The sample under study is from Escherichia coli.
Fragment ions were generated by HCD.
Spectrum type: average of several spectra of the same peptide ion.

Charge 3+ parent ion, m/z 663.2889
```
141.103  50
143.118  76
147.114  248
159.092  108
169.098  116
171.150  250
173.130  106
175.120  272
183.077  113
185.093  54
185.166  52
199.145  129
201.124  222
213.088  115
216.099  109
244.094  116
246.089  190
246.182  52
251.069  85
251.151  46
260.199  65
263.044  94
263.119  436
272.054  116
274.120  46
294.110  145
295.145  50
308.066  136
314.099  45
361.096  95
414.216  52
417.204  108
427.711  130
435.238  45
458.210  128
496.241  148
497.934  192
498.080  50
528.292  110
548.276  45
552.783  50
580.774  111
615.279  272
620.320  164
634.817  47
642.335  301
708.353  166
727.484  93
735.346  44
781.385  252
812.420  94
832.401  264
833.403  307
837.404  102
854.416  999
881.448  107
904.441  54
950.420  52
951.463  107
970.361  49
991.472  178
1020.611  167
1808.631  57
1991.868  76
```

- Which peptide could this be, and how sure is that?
  - MS(ph)QFFYIHPDNPQQR | 90%
- MSQFFY(ph)IHPDNPQQR | 10%
The doubt is over which residue is modified.

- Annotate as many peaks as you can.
  y1 175.120; y3-NH3 414.216; y7++ 427.711; internal FFY 458.210; y8++ 496.241; y4 528.292; y9++ 552.783; y5 642.335; y12++ 781.385; y7 854.416; y8 991.472

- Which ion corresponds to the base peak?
  The ion y7 accounts for m/z 854.416: the last 7 residues (PDNPQQR), charge 1+.